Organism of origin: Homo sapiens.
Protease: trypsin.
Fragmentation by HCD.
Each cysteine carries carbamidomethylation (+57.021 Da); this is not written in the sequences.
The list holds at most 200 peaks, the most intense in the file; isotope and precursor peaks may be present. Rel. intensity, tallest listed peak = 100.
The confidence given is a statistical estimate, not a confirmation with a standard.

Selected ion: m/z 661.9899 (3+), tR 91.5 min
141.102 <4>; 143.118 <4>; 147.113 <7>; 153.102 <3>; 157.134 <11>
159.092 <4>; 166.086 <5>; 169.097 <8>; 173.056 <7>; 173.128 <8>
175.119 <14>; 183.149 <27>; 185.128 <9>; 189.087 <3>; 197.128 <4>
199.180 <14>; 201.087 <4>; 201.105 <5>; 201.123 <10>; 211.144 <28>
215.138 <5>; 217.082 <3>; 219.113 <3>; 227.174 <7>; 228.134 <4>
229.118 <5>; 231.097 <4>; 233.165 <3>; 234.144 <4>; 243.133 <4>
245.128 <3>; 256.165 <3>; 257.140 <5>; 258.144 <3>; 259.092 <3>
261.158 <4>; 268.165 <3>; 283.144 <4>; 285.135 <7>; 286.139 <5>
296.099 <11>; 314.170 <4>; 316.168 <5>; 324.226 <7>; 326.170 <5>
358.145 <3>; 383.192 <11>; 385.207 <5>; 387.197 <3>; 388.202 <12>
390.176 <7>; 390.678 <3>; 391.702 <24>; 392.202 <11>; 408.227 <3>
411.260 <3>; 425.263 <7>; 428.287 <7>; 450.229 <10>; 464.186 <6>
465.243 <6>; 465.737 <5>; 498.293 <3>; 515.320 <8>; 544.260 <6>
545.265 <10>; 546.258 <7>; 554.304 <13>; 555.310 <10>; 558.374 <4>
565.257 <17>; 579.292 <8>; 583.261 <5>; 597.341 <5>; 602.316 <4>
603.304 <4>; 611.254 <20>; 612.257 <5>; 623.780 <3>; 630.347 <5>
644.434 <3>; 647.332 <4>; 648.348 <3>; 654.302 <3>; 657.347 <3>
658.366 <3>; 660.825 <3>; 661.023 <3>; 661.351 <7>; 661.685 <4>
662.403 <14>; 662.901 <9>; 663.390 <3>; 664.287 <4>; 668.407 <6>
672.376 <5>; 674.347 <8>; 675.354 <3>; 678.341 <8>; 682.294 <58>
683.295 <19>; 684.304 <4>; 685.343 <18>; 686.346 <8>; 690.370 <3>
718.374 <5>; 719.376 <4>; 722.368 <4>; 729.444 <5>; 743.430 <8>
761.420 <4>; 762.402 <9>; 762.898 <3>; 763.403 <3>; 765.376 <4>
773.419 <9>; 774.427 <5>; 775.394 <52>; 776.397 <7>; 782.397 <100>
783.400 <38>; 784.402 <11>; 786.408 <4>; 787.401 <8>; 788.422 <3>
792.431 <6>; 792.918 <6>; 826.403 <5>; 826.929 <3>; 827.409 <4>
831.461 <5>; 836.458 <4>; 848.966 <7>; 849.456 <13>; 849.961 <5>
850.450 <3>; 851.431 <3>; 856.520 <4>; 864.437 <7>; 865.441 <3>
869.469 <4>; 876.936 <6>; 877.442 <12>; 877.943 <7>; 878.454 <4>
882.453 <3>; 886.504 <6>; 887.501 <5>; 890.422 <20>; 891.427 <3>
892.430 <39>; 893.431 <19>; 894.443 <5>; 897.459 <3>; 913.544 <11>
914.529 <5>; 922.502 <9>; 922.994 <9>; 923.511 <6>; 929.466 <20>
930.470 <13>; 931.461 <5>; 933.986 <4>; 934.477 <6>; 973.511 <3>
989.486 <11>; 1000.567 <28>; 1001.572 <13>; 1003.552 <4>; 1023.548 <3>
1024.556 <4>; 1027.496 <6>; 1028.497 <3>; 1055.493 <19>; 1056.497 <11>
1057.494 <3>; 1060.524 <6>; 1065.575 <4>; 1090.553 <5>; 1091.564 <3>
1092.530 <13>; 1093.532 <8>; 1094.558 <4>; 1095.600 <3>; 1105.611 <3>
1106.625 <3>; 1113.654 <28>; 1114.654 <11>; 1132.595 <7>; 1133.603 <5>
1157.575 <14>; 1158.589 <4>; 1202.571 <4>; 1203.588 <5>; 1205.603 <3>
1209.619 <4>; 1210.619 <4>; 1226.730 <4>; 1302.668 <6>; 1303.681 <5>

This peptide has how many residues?
It contains 16 residues.

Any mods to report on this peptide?
Yes, modified as follows: carbamylation on the N-terminus.

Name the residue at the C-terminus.
R (arginine).

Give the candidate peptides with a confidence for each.
(carb)-DHPAFAPLYFPMELHR
Conf.: near certain
Competing matches: none in contention

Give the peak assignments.
ion	m/z
y1	175.119
b2	296.099
internal PME	358.145
y6-NH3²⁺	383.192
b7²⁺	390.176
b7²⁺ iso1	390.678
y6²⁺	391.702
y6²⁺ iso1	392.202
y3	425.263
b4	464.186
y4	554.304
y4 iso1	555.310
a5	583.261
internal PAFAPL	597.341
y9²⁺	603.304
b5	611.254
b5 iso1	612.257
a6	654.302
b6-H2O	664.287
b6	682.294
b6 iso1	683.295
b6 iso2	684.304
y5	685.343
y5 iso1	686.346
y6-NH3	765.376
y6	782.397
y6 iso1	783.400
y6 iso2	784.402
y13-H2O²⁺	787.401
a8	864.437
a8 iso1	865.441
b8	892.430
b8 iso1	893.431
b8 iso2	894.443
y7	929.466
y7 iso1	930.470
a9	1027.496
a9 iso1	1028.497
b9	1055.493
b9 iso1	1056.497
b9 iso2	1057.494
y8	1092.530
y8 iso1	1093.532
b10	1202.571
y9	1205.603
y10	1302.668
y10 iso1	1303.681

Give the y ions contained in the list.
y1, y3, y4, y5, y6, y7, y8, y9 and y10.